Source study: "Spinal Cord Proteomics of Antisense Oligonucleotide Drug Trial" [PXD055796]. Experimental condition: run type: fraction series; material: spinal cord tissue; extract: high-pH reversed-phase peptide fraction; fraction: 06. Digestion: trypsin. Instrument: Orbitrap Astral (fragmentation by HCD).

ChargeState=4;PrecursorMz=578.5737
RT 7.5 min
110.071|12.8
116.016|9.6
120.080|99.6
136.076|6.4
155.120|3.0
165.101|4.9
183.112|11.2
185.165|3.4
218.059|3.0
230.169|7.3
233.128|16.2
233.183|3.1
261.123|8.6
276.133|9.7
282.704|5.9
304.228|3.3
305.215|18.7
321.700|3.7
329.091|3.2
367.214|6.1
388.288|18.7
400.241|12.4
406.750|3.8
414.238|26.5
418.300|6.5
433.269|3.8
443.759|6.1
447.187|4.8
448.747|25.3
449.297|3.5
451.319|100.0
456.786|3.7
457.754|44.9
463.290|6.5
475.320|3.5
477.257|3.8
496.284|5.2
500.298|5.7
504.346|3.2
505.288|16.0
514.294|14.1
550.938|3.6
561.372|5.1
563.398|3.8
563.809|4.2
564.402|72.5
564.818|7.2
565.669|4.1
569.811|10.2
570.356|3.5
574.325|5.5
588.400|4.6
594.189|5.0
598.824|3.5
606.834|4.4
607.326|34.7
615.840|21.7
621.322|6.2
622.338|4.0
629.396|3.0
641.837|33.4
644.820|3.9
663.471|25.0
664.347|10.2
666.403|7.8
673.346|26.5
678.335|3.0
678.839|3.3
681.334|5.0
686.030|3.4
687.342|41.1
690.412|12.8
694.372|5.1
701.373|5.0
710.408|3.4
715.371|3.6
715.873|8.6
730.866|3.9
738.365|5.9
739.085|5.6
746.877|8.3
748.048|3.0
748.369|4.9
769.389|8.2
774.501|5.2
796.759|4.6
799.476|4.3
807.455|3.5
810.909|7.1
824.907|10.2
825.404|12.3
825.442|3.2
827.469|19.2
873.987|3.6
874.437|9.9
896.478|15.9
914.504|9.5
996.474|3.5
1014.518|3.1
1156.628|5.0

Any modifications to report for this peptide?
Yes, it has a TMTpro tag on the N-terminus, carbamidomethylation on C10 and a TMTpro tag on K15.

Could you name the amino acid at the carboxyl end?
K (lysine).

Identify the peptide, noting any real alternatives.
#1 (tmtpro)-IQSGHSLEGC(cam)FQVIK(tmtpro)	secure, 99%

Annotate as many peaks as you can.
110.07 = imm H; 120.08 = imm F; 218.06 = GC(cam) internal; 276.13 = FQ internal; 282.70 = y_2++; 305.22 = tag ion; 414.24 = b_5++; 418.30 = b_1; 448.75 = b_6-H2O++; 451.32 = y_1; 457.75 = b_6++; 505.29 = b_7-H2O++; 514.29 = b_7++; 564.40 = y_2; 569.81 = b_8-H2O++; 607.33 = b_9++; 663.47 = y_3; 678.34 = b_10-H2O++; 678.84 = b_10-H2O++ 13C; 687.34 = b_10++; 690.41 = b_4; 774.50 = y_4-NH3; 799.48 = a_5; 824.91 = b_12++; 825.40 = b_12++ 13C; 827.47 = b_5; 874.44 = b_13++; 914.50 = b_6; 1156.63 = b_8

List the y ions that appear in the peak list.
y1, y2 and y3.